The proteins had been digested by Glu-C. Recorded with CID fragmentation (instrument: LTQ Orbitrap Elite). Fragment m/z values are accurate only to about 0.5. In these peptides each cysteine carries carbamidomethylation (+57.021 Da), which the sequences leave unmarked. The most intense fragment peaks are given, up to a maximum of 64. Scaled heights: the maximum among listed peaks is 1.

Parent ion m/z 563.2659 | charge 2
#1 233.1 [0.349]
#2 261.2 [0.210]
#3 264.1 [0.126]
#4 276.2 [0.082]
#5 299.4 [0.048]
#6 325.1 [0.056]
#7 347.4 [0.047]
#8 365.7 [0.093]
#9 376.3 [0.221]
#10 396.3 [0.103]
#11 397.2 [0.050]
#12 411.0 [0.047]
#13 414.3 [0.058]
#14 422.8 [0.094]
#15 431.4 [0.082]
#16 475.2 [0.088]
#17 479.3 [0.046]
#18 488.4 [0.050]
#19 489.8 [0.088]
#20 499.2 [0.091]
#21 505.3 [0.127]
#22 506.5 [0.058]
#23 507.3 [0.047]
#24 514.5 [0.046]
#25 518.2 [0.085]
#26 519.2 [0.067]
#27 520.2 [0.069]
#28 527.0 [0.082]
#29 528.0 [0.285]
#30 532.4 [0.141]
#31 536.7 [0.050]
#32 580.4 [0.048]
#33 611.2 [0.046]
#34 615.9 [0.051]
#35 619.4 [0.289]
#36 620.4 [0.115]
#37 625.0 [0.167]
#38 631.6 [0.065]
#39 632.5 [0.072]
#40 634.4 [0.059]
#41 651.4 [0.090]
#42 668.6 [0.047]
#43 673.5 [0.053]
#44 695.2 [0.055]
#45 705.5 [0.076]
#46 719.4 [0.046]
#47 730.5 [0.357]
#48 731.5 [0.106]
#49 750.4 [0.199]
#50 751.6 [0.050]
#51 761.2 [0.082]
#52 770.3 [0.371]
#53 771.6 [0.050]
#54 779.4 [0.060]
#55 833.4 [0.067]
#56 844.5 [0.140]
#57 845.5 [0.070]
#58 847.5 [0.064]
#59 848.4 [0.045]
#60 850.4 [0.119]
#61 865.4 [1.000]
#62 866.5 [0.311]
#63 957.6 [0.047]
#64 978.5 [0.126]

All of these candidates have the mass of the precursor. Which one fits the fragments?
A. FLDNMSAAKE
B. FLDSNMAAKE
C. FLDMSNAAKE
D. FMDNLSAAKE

Candidate C.

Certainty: 0.99
Marked peaks: 233.1: a2, 261.2: b2, 276.2: y2, 376.3: b3, 479.3: a4, 489.8: y9^2+ or b9^2+, 507.3: b4, 532.4: y5, 619.4: y6, 620.4: y6 iso1, 750.4: y7, 751.6: y7 iso1, 779.4: b7, 833.4: b8-NH3, 847.5: y8-H2O, 850.4: b8, 865.4: y8, 866.5: y8 iso1, 978.5: y9 or b9